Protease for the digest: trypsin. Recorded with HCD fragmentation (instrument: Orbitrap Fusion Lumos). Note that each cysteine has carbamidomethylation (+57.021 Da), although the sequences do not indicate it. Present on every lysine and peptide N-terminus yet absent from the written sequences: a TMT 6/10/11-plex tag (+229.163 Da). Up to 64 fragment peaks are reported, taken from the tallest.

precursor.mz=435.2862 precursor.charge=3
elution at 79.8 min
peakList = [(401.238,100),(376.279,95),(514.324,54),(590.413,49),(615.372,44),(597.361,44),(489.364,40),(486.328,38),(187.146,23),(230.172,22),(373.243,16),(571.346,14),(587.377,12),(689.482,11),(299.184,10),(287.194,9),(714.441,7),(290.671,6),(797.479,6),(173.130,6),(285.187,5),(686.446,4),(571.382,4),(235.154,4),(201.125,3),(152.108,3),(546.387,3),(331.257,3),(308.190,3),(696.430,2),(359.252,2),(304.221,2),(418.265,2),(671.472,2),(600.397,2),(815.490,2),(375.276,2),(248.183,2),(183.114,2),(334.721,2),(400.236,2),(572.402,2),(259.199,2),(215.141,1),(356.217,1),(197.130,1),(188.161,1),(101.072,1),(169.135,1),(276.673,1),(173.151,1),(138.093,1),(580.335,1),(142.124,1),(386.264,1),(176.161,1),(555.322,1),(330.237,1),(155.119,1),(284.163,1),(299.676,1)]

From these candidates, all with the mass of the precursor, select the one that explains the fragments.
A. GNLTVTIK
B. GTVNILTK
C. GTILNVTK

A

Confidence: 99%
Labelled peaks: 173.130: int TV-CO, 183.114: int TV-H2O, 187.146: int LT-CO, 197.130: int LT-H2O, 201.125: int TV, 215.141: int LT, 230.172: whole tag, 259.199: a1, 287.194: b1, 359.252: y1-NH3, 373.243: a2, 376.279: y1, 401.238: b2, 486.328: a3, 489.364: y2, 514.324: b3, 572.402: y3-H2O, 587.377: a4, 590.413: y3, 597.361: b4-H2O, 615.372: b4, 671.472: y4-H2O, 686.446: a5, 689.482: y4, 696.430: b5-H2O, 714.441: b5, 797.479: b6-H2O, 815.490: b6